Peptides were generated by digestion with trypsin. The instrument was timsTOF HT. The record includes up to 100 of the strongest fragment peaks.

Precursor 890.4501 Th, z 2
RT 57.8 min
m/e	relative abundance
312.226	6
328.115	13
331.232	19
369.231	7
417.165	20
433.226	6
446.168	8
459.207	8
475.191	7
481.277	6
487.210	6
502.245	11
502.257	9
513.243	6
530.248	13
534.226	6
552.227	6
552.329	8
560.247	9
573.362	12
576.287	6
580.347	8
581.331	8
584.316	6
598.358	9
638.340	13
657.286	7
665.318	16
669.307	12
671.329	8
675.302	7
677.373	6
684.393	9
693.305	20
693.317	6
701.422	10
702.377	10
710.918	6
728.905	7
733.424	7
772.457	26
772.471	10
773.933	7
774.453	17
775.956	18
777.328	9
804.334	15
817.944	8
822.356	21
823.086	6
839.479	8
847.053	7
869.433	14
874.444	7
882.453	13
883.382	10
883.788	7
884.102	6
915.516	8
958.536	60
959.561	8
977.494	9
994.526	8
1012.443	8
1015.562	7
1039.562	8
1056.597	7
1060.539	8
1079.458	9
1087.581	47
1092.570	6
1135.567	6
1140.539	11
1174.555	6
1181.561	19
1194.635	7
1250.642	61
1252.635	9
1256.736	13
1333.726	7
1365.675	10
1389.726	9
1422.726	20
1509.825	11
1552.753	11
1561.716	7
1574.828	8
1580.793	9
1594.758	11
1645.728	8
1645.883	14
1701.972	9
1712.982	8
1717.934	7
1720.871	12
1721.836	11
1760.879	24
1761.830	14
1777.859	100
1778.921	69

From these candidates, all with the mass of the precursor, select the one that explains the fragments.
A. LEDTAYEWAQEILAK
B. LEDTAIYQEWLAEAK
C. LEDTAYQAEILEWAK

A (LEDTAYEWAQEILAK). Compare the matched b and y ions: 13 for A, 4 for B and 6 for C.

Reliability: confident
Assigned peaks: y3 331.232, y5 573.362, y6 701.422, y7 772.457, y8 958.536, y9 1087.581, y10 1250.642, y12 1422.726, b4 459.207, b5 530.248, b6 693.305, b7 822.356, b9 1079.458, y6-NH3 684.393, b6-H2O 675.302, b7-H2O 804.334, a6 665.318